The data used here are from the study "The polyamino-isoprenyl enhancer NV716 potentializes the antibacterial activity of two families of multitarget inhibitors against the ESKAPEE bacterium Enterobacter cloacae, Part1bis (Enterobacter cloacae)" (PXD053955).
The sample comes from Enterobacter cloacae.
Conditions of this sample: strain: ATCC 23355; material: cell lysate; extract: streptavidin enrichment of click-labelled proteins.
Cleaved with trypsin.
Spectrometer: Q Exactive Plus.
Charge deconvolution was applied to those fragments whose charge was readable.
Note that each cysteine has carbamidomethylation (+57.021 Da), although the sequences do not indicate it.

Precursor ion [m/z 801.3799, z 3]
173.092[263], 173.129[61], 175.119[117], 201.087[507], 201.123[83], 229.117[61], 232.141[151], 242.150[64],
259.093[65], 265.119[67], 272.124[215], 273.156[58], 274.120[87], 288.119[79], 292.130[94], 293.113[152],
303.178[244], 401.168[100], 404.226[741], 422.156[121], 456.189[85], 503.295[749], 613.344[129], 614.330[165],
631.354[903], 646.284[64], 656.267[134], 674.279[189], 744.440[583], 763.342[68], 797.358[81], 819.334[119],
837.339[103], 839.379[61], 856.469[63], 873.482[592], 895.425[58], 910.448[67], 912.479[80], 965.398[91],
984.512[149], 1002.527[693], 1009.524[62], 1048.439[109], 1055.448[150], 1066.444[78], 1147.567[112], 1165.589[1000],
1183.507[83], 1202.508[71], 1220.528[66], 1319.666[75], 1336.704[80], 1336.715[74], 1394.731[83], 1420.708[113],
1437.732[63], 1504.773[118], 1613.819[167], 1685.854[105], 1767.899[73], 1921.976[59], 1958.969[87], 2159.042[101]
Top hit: AEAESWYQTK(+43.01)YEELQVTAGR
Certainty: good, 90%
Close rivals: none in contention
Formula: C105H156N28O37; Error: -0.3 ppm; Intensity explained: 83%; Backbone bonds with an ion: 17 of 19; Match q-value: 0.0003; Source protein: Keratin, type II cytoskeletal 6A (KRT6A, P02538); Neutral mass: 2401.118 Da
Ions assigned: [(173.092, "a2+"), (173.129, "VT-CO internal"), (175.119, "y1+"), (201.087, "b2+"), (201.123, "VT internal"), (232.141, "y2+"), (242.150, "LQ internal"), (259.093, "EE internal"), (265.119, "YE-CO internal"), (272.124, "b3+"), (273.156, "TK(+43.01) internal"), (274.120, "SW internal"), (288.119, "AES internal"), (292.130, "YQ internal"), (293.113, "YE internal"), (303.178, "y3+"), (401.168, "b4+"), (404.226, "y4+"), (422.156, "YEE internal"), (503.295, "y5+"), (613.344, "y6-H2O+"), (614.330, "y6-NH3+"), (631.354, "y6+"), (646.284, "a6+"), (656.267, "b6-H2O+"), (674.279, "b6+"), (744.440, "y7+"), (819.334, "b7-H2O+"), (837.339, "b7+"), (873.482, "y8+"), (965.398, "b8+"), (984.512, "y9-H2O+"), (1002.527, "y9+"), (1048.439, "b9-H2O+"), (1066.444, "b9+"), (1147.567, "y10-H2O+"), (1165.589, "y10+"), (1220.528, "b10-NH3+"), (1319.666, "y11-NH3+"), (1420.708, "y12-NH3+"), (1437.732, "y12+")]